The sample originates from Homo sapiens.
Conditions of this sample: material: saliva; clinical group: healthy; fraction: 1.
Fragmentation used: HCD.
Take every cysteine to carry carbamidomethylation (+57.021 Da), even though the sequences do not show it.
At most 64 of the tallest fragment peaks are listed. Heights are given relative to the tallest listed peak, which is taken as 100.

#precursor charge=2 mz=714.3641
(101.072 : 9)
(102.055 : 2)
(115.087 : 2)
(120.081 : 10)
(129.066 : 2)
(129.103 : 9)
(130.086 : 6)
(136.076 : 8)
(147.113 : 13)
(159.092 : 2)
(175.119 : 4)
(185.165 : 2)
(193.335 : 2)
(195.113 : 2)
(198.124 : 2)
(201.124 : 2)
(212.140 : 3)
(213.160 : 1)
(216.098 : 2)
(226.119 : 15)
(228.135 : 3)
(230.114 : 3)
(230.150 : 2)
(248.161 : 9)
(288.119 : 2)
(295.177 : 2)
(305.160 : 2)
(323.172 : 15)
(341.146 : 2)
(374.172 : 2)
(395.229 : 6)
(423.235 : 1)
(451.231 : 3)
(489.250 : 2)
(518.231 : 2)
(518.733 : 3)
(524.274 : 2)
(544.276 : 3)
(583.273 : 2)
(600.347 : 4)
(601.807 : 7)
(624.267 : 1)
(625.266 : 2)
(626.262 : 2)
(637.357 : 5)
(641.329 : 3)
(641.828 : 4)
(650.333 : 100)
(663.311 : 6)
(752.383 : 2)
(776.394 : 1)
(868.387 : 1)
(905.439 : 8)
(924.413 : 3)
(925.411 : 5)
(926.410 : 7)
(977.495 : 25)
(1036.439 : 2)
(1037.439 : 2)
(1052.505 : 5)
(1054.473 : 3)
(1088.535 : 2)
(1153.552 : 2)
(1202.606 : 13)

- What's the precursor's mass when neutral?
  By the relation M = (m/z − 1.00728) × 2, M is 1426.714 Da.

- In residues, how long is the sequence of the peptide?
  Residues: 13.

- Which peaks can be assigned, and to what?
  147.113 y1, 248.161 y2, 395.229 y3, 524.274 y4, 637.357 y5, 752.383 y6, 977.495 y8, 489.250 y8++, 1202.606 y10, 601.807 y10++, 650.333 y11++, 129.066 b2, 226.119 b3, 323.172 b4, 451.231 b5, 129.103 y1-H2O, 130.086 y1-NH3, 230.150 y2-H2O, 1088.535 y9-NH3, 544.276 y9-H2O++, 641.329 y11-H2O++, 305.160 b4-H2O, 101.072 a2, 198.124 a3, 295.177 a4, 423.235 a5, 195.113 int PP, 341.146 int PQD, 583.273 int PQDLE, 663.311 int PPQPQD, 102.055 imm(E), 120.081 imm(F), 641.828 y11-H2O++ isotope

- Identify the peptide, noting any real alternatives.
    GAPPQPQDLEFTK [99%]

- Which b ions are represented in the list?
  b2, b3, b4 and b5.